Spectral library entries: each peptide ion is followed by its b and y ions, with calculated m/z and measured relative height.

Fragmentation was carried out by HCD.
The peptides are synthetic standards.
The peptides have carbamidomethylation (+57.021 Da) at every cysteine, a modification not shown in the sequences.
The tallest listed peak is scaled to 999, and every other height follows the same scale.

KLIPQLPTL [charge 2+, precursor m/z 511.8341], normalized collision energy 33
<pre>
    132.102 / 177 [y1]
    233.150 / 215 [y2]
    242.186 / 114 [b2]
    290.694 / 51 [b5(2+)]
    330.202 / 961 [y3]
    355.270 / 999 [b3]
    443.286 / 240 [y4]
    580.382 / 392 [b5]
    668.398 / 379 [y6]
    693.466 / 822 [b6]
    781.482 / 25 [y7]
    891.566 / 139 [b8]
</pre>

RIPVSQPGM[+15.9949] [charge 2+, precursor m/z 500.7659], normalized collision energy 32
<pre>
    166.053 / 440 [y1]
    223.075 / 300 [y2]
    270.192 / 110 [b2]
    320.127 / 999 [y3]
    466.314 / 140 [b4]
    553.346 / 140 [b5]
    681.404 / 919 [b6]
    731.339 / 20 [y7]
    835.478 / 140 [b8]
</pre>

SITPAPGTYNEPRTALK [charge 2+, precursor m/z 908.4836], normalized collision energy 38
<pre>
    147.113 / 120 [y1]
    201.123 / 549 [b2]
    260.197 / 50 [y2]
    302.171 / 150 [b3]
    432.282 / 30 [y4]
    546.296 / 40 [y9(2+)]
    588.383 / 40 [y5]
    596.820 / 50 [y10(2+)]
    625.330 / 60 [y11(2+)]
    673.857 / 529 [y12(2+)]
    685.436 / 999 [y6]
    709.375 / 30 [y13(2+)]
    814.478 / 120 [y7]
    928.521 / 300 [y8]
    1091.584 / 320 [y9]
    1192.632 / 170 [y10]
    1249.654 / 400 [y11]
    1346.706 / 989 [y12]
    1417.743 / 170 [y13]
    1514.796 / 450 [y14]
    1615.844 / 30 [y15]
</pre>

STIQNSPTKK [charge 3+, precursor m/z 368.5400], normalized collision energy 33
<pre>
    147.113 / 573 [y1]
    189.087 / 377 [b2]
    237.158 / 131 [y4(2+)]
    275.208 / 410 [y2]
    280.674 / 49 [y5(2+)]
    302.171 / 16 [b3]
    337.695 / 16 [y6(2+)]
    376.255 / 262 [y3]
    401.725 / 115 [y7(2+)]
    430.230 / 49 [b4]
    458.267 / 279 [y8(2+)]
    473.308 / 999 [y4]
    560.340 / 410 [y5]
    674.383 / 672 [y6]
    802.442 / 311 [y7]
</pre>

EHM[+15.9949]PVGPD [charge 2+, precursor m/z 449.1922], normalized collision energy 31
<pre>
    231.098 / 999 [y2]
    267.109 / 290 [b2]
    288.119 / 589 [y3]
    414.144 / 779 [b3]
    484.240 / 30 [y5]
    610.265 / 130 [b5]
    667.287 / 220 [b6]
</pre>

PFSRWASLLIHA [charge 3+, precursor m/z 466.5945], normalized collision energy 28
<pre>
    227.114 / 569 [y2]
    245.128 / 90 [b2]
    340.198 / 80 [y3]
    373.193 / 80 [b6(2+)]
    416.709 / 80 [b7(2+)]
    453.282 / 70 [y4]
    473.251 / 140 [b8(2+)]
    529.793 / 190 [b9(2+)]
    566.366 / 40 [y5]
    577.327 / 549 [y10(2+)]
    586.335 / 70 [b10(2+)]
    650.862 / 999 [y11(2+)]
    653.398 / 50 [y6]
    832.410 / 60 [b7]
    945.494 / 130 [b8]
    1058.578 / 250 [b9]
</pre>

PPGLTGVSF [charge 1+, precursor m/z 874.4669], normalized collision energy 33
<pre>
    195.113 / 100 [b2]
    252.134 / 290 [b3]
    253.118 / 200 [y2]
    352.187 / 20 [y3]
    365.218 / 829 [b4]
    466.266 / 509 [b5]
    510.256 / 70 [y5]
    523.287 / 480 [b6]
    622.356 / 999 [b7]
    623.340 / 40 [y6]
    680.361 / 40 [y7]
    709.388 / 350 [b8]
    777.414 / 969 [y8]
</pre>

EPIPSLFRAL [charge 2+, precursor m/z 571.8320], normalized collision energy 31
<pre>
    227.103 / 40 [b2]
    340.187 / 20 [b3]
    359.240 / 30 [y3]
    402.242 / 420 [y7(2+)]
    458.784 / 20 [y8(2+)]
    506.309 / 120 [y4]
    619.393 / 140 [y5]
    706.425 / 240 [y6]
    803.477 / 999 [y7]
    916.561 / 90 [y8]
</pre>

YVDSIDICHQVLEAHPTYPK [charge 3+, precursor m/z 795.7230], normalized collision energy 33
<pre>
    147.113 / 110 [y1]
    244.166 / 549 [y2]
    263.139 / 559 [b2]
    378.166 / 260 [b3]
    407.229 / 260 [y3]
    465.198 / 120 [b4]
    508.277 / 80 [y4]
    528.280 / 20 [y9(2+)]
    578.282 / 20 [b5]
    605.329 / 999 [y5]
    693.309 / 30 [b6]
    710.373 / 140 [y12(2+)]
    742.388 / 160 [y6]
    790.388 / 200 [y13(2+)]
    813.425 / 190 [y7]
    846.930 / 160 [y14(2+)]
    904.443 / 330 [y15(2+)]
    942.468 / 190 [y8]
    960.985 / 70 [y16(2+)]
    989.970 / 30 [b17(2+)]
    1004.501 / 220 [y17(2+)]
    1055.552 / 330 [y9]
    1062.015 / 709 [y18(2+)]
    1111.549 / 140 [y19(2+)]
    1154.620 / 230 [y10]
    1282.679 / 170 [y11]
    1419.738 / 110 [y12]
    1579.769 / 70 [y13]
</pre>

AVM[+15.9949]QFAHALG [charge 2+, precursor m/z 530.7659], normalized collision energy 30
<pre>
    171.113 / 999 [b2]
    189.123 / 270 [y2]
    260.160 / 160 [y3]
    318.148 / 370 [b3]
    397.219 / 380 [y4]
    401.189 / 380 [b7(2+)]
    436.708 / 460 [b8(2+)]
    445.713 / 679 [y8(2+)]
    446.207 / 240 [b4]
    468.257 / 240 [y5]
    495.247 / 210 [y9(2+)]
    615.325 / 260 [y6]
    743.383 / 330 [y7]
    872.408 / 290 [b8]
    890.419 / 929 [y8]
</pre>

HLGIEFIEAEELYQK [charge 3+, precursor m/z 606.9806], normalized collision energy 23
<pre>
    147.113 / 140 [y1]
    251.150 / 20 [b2]
    275.171 / 90 [y2]
    349.187 / 90 [b6(2+)]
    405.206 / 20 [y6(2+)]
    405.729 / 220 [b7(2+)]
    421.256 / 30 [b4]
    438.235 / 310 [y3]
    440.724 / 90 [y7(2+)]
    470.250 / 180 [b8(2+)]
    505.245 / 60 [y8(2+)]
    505.769 / 120 [b9(2+)]
    550.298 / 240 [b5]
    551.319 / 210 [y4]
    561.787 / 60 [y9(2+)]
    570.290 / 60 [b10(2+)]
    634.812 / 100 [b11(2+)]
    635.322 / 70 [y10(2+)]
    680.361 / 270 [y5]
    691.354 / 60 [b12(2+)]
    697.367 / 999 [b6]
    772.885 / 30 [b13(2+)]
    809.404 / 370 [y6]
    810.451 / 480 [b7]
    880.441 / 509 [y7]
    939.493 / 270 [b8]
    1009.484 / 500 [y8]
    1122.568 / 40 [y9]
    1139.573 / 30 [b10]
    1268.616 / 90 [b11]
    1269.636 / 50 [y10]
    1381.700 / 20 [b12]
</pre>